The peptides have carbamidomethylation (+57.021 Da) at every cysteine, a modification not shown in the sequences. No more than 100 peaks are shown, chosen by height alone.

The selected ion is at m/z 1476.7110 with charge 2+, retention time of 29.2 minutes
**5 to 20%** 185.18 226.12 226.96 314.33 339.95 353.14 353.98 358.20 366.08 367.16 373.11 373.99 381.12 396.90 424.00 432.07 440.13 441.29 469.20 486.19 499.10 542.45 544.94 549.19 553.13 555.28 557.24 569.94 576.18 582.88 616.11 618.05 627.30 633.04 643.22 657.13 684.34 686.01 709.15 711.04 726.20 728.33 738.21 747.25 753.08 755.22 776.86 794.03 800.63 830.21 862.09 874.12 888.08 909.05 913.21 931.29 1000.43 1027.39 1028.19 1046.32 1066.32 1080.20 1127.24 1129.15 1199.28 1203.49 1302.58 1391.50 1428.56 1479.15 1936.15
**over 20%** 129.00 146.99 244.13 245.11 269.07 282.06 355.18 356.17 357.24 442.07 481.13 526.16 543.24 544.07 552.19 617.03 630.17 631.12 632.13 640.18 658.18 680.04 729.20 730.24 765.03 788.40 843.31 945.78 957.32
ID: GGAGAGAGASSGSGSIADFTASQSSAIVSGLEPK
Chance of being right: 0.99
Mods: none
Molecular formula: C122H198N36O49
Matched intensity: 35%
Backbone bonds with an ion: 15 of 33
Stretches of unproven order: G1-A7, S11-S13, G14-A21, S22-S24, A26-I27
Fragment matches: y2 (244.13); y6 (630.17); y3-18 (355.18); b9-18 (552.19); y7 (729.20); y5 (543.24); b8-18 (481.13); y1 (146.99); b7 (442.07); y1-18 (129.00); y5-17 (526.16); y6 iso1 (631.12); b6-18 (353.14); b8 (499.10); b9-18 iso1 (553.13); b7-18 (424.00); b13 (888.08); b11-18 (726.20); b9 (569.94); y2-18 (226.12); y4-17 (469.20); y3 (373.11); y4 (486.19); y13 (1302.58); y9 (913.21); b10 (657.13); y10 (1000.43)

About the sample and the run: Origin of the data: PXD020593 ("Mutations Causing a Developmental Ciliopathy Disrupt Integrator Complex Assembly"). Organisms in this study: Drosophila melanogaster and Homo sapiens. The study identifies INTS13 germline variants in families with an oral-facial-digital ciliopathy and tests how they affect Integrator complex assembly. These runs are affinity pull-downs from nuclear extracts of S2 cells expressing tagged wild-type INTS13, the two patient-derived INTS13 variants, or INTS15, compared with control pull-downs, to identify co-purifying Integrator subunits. Recorded for this sample: strain: S2. Digested with trypsin. Analysis was carried out on Orbitrap Fusion. The fragment scans are low resolution (about ±0.5 m/z).